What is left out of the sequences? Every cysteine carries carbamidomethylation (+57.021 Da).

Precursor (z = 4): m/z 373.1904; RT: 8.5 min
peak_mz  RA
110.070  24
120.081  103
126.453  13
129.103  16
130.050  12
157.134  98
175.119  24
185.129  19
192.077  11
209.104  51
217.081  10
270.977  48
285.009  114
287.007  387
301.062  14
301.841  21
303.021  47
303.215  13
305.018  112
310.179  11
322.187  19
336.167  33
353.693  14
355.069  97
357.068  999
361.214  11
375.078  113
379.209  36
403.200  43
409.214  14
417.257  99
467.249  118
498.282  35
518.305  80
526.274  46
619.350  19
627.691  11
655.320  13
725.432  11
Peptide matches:
- AHLGFEESTTGGKR, probability 99%
Calculated monoisotopic mass: 1488.7321 Da
Intensity explained: 20%
Protein: chitin synthase (SMACR_01800, A0A8S9A744)
Position in protein: 216-229
Taxon: Sordaria macrospora
Measured neutral mass: 1488.732 Da
Order not shown by the fragments: A1-H2
Matched peaks: 175.119 -> y1, 303.215 -> y2, 417.257 -> y4, 518.305 -> y5, 619.350 -> y6, 310.179 -> y6++, 353.693 -> y7++, 209.104 -> b2, 322.187 -> b3, 379.209 -> b4, 526.274 -> b5, 655.320 -> b6, 409.214 -> y8-H2O++, 498.282 -> a5, 110.070 -> H immonium, 120.081 -> F immonium

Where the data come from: The sample material stems from Sordaria macrospora. The sample: strain: R19027 (wild type); genotype: wild type; genome: PRJNA391581; material: mycelium; time: 7 days; medium: BMM liquid medium; method: trypsin digestion, pH 8. The digestion used trypsin.